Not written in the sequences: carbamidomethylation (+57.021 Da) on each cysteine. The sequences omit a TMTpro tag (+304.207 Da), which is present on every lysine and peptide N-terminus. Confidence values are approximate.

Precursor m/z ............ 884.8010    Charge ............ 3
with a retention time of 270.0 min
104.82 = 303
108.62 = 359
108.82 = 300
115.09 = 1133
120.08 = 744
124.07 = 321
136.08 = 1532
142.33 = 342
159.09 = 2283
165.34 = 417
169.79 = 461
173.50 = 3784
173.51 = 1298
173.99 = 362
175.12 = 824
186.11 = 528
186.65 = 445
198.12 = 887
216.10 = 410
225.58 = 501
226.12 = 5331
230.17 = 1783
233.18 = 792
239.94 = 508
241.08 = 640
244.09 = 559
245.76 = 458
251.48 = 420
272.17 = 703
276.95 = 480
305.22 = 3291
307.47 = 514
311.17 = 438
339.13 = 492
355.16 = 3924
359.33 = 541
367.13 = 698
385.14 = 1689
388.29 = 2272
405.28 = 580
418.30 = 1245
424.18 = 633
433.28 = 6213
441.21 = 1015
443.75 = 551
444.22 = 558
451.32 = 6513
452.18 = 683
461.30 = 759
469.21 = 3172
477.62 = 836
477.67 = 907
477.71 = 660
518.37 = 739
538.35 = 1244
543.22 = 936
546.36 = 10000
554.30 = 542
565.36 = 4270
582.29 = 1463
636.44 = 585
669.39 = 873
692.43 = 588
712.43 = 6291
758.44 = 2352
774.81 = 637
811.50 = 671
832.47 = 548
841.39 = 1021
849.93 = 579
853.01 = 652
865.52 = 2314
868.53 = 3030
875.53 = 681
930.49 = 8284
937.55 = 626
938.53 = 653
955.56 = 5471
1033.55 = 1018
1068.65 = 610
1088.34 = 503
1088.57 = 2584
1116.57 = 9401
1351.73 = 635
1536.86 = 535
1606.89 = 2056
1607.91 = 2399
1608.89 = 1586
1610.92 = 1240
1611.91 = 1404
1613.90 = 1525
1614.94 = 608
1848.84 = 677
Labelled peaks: 546.36 = b2; 1116.57 = b7; 930.49 = b6; 451.32 = y1; 712.43 = y3; 433.28 = b1; 955.56 = y6; 226.12 = int(PQ); 565.36 = y2; 355.16 = int(PQE); 305.22 = cleaved tag; 469.21 = int(PQEN); 868.53 = y5; 1088.57 = a7; 758.44 = b4; 159.09 = W immonium; 385.14 = int(PN(deam)GD); 582.29 = int(PQENI); 198.12 = int(PQ-CO); 120.08 = F immonium; 518.37 = a2; 811.50 = y4; 938.53 = y6-NH3; 937.55 = y6-H2O; 1068.65 = y7; 405.28 = a1; 244.09 = int(EN); 216.10 = int(EN-CO)
Peptide: QLPN(deam)GDWPQENISGVFNK
ID confidence: secure, 98%
Modifications: deamidation on N4 | Elemental formula: C107[13C]14H184N26[15N]4O36 | Monoisotopic mass: 2651.3841 Da | Precursor mass error: -1.1 ppm | Matched intensity: 62% | Cleavages seen: 12 of 17 | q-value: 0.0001 | Protein: Lanosterol synthase (Lss, Q8BLN5) | Residues: 682-699 | Precursor neutral mass: 2651.381 Da

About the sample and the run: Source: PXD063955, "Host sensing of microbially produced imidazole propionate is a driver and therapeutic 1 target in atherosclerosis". The analysed material came from Mus musculus. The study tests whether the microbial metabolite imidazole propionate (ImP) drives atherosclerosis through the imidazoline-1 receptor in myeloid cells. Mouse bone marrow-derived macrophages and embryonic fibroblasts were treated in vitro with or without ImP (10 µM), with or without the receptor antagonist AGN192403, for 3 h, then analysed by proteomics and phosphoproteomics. The peptides result from digestion with trypsin. Instrument used: Orbitrap Fusion. Fragmentation used: HCD.